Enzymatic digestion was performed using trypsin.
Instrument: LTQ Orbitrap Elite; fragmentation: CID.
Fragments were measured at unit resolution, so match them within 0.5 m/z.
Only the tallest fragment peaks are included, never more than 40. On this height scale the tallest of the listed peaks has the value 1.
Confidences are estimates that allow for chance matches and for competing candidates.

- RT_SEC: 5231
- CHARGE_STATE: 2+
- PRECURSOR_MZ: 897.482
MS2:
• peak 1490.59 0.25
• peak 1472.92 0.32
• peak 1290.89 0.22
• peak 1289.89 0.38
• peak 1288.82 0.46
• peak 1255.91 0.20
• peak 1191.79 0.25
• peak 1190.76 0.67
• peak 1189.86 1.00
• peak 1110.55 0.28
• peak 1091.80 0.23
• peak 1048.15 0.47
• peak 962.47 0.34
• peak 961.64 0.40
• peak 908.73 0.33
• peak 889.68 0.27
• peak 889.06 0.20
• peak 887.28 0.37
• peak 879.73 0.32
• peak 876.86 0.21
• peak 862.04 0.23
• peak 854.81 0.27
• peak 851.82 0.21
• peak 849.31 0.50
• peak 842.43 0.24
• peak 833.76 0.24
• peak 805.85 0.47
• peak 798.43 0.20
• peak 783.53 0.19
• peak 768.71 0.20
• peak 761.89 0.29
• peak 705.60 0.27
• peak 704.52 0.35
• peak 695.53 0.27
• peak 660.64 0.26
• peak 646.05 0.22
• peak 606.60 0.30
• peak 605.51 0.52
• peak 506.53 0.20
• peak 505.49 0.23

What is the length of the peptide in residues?
It has 17 residues.

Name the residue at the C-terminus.
That is lysine (K).

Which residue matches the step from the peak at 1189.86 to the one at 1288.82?
The residue matching the gap of 98.96 is valine (V), residue mass 99.07.

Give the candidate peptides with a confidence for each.
AIHAIVVENQDVDTAAK (90%)

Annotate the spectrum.
505.49 is y5 | 961.64 is y9 | 1189.86 is y11 | 1288.82 is y12 | 1472.92 is y14 | 805.85 is y15 2+ | 862.04 is y16 2+ | 605.51 is b6 | 704.52 is b7 | 833.76 is b8

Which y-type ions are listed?
y5, y9, y11, y12, y14, y15 and y16.

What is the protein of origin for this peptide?
fructose-bisphosphate aldolase (BAE27_13420, A0A1E7YJN3), residues 285 to 301 (shared; other genes: 1).

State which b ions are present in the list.
b6, b7 and b8.

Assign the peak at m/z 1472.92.
m/z 1472.92 is due to y14, that is, the last 14 residues (AIVVENQDVDTAAK), charge 1+.